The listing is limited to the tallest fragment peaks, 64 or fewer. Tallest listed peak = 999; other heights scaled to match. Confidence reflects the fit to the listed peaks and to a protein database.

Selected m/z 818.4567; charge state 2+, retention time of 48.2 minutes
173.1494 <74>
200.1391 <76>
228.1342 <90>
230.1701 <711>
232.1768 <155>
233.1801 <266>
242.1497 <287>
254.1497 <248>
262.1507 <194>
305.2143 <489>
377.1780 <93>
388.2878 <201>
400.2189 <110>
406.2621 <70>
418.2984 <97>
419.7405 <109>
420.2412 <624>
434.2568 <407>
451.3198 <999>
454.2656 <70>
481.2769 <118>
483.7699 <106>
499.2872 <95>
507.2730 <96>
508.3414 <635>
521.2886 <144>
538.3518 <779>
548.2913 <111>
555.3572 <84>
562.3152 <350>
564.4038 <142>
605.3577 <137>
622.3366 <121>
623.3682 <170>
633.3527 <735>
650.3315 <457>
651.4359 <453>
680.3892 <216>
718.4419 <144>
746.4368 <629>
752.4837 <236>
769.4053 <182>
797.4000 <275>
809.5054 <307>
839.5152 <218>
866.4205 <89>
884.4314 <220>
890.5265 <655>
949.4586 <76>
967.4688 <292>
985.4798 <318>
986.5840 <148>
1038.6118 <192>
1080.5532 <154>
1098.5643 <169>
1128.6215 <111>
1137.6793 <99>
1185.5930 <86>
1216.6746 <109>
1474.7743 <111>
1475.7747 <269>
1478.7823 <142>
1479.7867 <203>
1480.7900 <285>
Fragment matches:
- 451.3198: y1+
- 538.3518: y2+
- 420.2412: b1+
- 305.2143: intact tag
- 650.3315: b3+
- 651.4359: y3+
- 985.4798: b6+
- 967.4688: b6-H2O+
- 797.4000: b4+
- 752.4837: y4+
- 884.4314: b5+
- 839.5152: y5+
- 769.4053: a4+
- 1098.5643: b7+
- 1080.5532: b7-H2O+
- 986.5840: y6+
- 521.2886: b2+
- 622.3366: a3+
- 1216.6746: y8+
- 866.4205: b5-H2O+
- 1185.5930: b8+
Interpretation: [TMTpro]-DTEFSTISK[TMTpro]
Estimated probability: 0.99
Molecular formula: C60[13C]14H120N12[15N]4O24; Precursor error: -1.5 ppm; Explained intensity: 41%; Cleavages seen: 8 of 8; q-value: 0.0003; Taxon: Rattus norvegicus; Neutral mass: 1634.899 Da

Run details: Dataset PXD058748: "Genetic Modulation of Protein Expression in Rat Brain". Taxon: Rattus norvegicus. Sample details: material: whole brain. The digest was prepared with trypsin. Mass spectrometer: Orbitrap Fusion. Fragmentation method: HCD.